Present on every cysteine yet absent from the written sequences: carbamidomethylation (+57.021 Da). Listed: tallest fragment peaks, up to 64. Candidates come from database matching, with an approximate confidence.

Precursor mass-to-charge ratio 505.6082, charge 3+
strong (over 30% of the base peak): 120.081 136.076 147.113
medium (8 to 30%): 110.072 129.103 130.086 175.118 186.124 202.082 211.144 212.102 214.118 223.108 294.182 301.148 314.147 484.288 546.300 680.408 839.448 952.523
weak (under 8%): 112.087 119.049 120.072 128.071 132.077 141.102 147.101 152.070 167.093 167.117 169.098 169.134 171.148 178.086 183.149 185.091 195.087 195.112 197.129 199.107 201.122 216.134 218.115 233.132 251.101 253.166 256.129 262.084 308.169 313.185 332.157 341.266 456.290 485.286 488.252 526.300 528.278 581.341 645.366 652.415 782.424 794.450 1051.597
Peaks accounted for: y1+ = 175.118 | y5+ = 546.300 | y6+ = 645.366 | y7+ = 782.424 | y8+ = 839.448 | y9+ = 952.523 | y10+ = 1051.597 | y10++ = 526.300 | b2+ = 251.101 | a2+ = 223.108 | internal SNV = 301.148 | internal LGH = 308.169 | internal NVV = 313.185 | Imm-H = 110.072 | Imm-R-NH3 = 112.087 | Imm-Y = 136.076
Candidates, best first:
1. YSNVVLGHVNGTVR (0.99)
Mods: none | Formula: C66H107N21O20 | Precursor error: +1.7 ppm | Intensity explained: 37% | Bonds covered: 8 of 13 | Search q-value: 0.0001 | Protein: Reticulon (RTN4, H0Z9R5) | Precursor neutral mass: 1513.803 Da | Residues whose order the peaks leave open: Y1-S2, N3-V4, N10-V13

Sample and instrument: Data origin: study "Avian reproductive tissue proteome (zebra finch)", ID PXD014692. The sample comes from Taeniopygia guttata. The sample: run type: fraction series; extract: RIPA buffer protein extract, SDS-PAGE in-gel tryptic digest. Digestion protease: trypsin. MS2 spectra: HCD, acquired on Q Exactive.